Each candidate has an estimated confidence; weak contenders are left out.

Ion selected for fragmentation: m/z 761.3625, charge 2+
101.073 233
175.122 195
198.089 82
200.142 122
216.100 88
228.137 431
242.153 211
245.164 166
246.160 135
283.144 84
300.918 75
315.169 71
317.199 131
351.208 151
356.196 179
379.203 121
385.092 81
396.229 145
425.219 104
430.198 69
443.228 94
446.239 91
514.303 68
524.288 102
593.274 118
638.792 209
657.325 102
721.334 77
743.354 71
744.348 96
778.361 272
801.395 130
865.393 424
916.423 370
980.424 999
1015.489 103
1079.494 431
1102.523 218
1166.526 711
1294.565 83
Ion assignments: {"y1": 175.122, "y2": 246.160, "y3": 317.199, "y4": 446.239, "y5": 593.274, "y6": 721.334, "y7": 778.361, "y8": 865.393, "y9": 980.424, "y10": 1079.494, "y11": 1166.526, "y12": 1294.565, "b3": 228.137, "b4": 356.196, "b5": 443.228, "b7": 657.325, "b8": 744.348, "b9": 801.395, "y9-CH4SO": 916.423, "y10-CH4SO": 1015.489, "y11-CH4SO": 1102.523, "y12-H2O(2+)": 638.792, "b5-H2O": 425.219, "b6-H2O": 524.288, "a3": 200.142, "int(QS-H2O)": 198.089, "int(QS)": 216.100, "int(IQ)": 242.153, "int(QSV)": 315.169, "int(QSVD)": 430.198, "imm(Q)": 101.073}
First choice: GGIQSVDSGQM(+15.99)EAAR, probability 0.99
Elemental formula: C59H100N20O25S; Monoisotopic mass: 1520.6889 Da; Precursor mass error: +14.1 ppm; Explained intensity: 87%; Cleavages seen: 12 of 14; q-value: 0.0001; From protein: Glutamine ABC transporter substrate-binding protein GlnH (BTBSAS_90038, A0A1D2L6T5); Taxon: Brochothrix thermosphacta; Order not shown by the fragments: G1-I3

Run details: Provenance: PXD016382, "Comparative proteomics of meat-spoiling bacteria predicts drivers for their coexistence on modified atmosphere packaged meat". Sample details: material: bacterial cells; medium: meat simulation medium; time: exponential growth phase. The proteins were cleaved with trypsin. Fragment spectra were generated by HCD and measured on Q Exactive HF-X.